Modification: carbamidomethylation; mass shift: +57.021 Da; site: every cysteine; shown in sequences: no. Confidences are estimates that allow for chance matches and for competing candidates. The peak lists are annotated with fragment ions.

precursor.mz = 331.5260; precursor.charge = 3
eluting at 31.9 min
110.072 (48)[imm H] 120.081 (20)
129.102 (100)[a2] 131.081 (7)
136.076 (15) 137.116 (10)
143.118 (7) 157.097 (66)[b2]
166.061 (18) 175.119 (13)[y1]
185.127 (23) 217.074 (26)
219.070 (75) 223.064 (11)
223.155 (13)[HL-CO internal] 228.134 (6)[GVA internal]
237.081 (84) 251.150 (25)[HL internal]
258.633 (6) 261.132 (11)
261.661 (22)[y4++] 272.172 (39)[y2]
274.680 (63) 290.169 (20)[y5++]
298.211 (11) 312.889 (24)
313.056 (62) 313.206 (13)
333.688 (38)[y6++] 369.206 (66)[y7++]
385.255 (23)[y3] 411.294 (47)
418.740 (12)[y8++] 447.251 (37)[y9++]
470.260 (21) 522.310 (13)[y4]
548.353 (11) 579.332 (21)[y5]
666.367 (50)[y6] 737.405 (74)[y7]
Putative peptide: VGVASGHLPR
Probability correct: 99%
Close rivals: n/a
PTMs: none | Calculated monoisotopic mass: 991.5563 Da | Precursor error: -0.1 ppm | Share of listed intensity explained: 55% | Bonds covered: 9 of 9 | Species: Homo sapiens

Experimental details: Derived from Homo sapiens. Peptides were produced with trypsin as the protease. The fragments were produced by HCD.